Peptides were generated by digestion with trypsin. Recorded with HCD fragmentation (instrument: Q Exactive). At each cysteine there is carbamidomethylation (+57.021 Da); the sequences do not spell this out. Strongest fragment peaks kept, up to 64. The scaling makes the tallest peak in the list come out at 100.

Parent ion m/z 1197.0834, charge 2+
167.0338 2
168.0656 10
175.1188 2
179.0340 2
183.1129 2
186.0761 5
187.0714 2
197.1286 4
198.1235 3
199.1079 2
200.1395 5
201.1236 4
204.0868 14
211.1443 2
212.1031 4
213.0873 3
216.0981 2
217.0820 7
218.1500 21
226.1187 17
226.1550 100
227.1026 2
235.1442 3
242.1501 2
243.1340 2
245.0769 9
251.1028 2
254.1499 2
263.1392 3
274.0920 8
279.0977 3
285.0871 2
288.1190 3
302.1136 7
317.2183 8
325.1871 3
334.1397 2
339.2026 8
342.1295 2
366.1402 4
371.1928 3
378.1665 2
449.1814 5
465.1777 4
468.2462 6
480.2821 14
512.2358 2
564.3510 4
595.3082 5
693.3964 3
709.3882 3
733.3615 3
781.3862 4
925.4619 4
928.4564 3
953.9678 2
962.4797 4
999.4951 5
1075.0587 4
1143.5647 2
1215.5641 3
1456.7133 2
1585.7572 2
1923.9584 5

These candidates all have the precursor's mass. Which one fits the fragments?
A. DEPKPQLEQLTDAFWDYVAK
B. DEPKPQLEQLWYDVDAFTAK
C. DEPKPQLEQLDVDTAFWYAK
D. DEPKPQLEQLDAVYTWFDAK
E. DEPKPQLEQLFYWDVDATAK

The answer is A.

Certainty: near certain, 99%
Peak labels: 218.1500 (y2); 480.2821 (y4); 245.0769 (b2); 339.2026 (int PQL); 317.2183 (y3); 217.0820 (a2); 468.2462 (int PQLE); 595.3082 (y5); 999.4951 (y8); 449.1814 (int FWD); 1923.9584 (y16); 200.1395 (y2-H2O); 465.1777 (int WDY); 781.3862 (y6); 564.3510 (int PKPQL); 962.4797 (y16++); 1075.0587 (y18++); 201.1236 (y2-NH3); 709.3882 (int PQLEQL); 288.1190 (int TDA); 928.4564 (y7); 733.3615 (b13++); 371.1928 (int QLE); 1215.5641 (y10); 693.3964 (int PKPQLE); 342.1295 (b3); 1585.7572 (y13); 953.9678 (y16-NH3++); 378.1665 (int DYV); 334.1397 (int DAF); 1456.7133 (y12)